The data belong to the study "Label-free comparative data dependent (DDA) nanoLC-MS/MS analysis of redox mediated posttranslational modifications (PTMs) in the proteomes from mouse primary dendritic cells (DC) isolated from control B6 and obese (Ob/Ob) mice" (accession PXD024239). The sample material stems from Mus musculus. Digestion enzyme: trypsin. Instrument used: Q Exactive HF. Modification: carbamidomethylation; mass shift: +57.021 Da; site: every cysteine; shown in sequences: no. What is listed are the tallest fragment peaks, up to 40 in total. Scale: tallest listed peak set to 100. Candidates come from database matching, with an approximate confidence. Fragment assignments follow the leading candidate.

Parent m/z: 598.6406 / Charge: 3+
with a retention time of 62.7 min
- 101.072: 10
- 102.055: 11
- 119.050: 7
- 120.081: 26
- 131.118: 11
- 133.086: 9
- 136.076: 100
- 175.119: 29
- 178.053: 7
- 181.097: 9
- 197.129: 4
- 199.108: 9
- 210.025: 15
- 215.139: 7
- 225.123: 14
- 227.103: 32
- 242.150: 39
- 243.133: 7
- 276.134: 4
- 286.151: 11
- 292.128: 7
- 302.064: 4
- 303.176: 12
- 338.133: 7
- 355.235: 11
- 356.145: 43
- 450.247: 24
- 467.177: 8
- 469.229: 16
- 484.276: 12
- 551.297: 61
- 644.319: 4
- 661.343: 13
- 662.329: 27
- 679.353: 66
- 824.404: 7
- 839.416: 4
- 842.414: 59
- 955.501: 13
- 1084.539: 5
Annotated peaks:
101.072 → imm. Q
102.055 → imm. E
120.081 → imm. F
136.076 → imm. Y
175.119 → y1
199.108 → int. EP-CO
215.139 → int. LE-CO
225.123 → b2-NH3
227.103 → int. EP
242.150 → b2
243.133 → int. LE
276.134 → int. FQ
286.151 → y2-NH3
292.128 → int. YQ
303.176 → y2
338.133 → int. EPE-H2O
355.235 → b3
356.145 → int. EPE
450.247 → y3
469.229 → int. LEPE
484.276 → b4
551.297 → y4
661.343 → y5-H2O
662.329 → y5-NH3
679.353 → y5
824.404 → y6-H2O
839.416 → b7
842.414 → y6
955.501 → y7
1084.539 → y8
Sequence: LQLEPEELYQTFQR
How sure: 0.50
Other candidates: LQLEPEEIYQTFQR, probability 0.50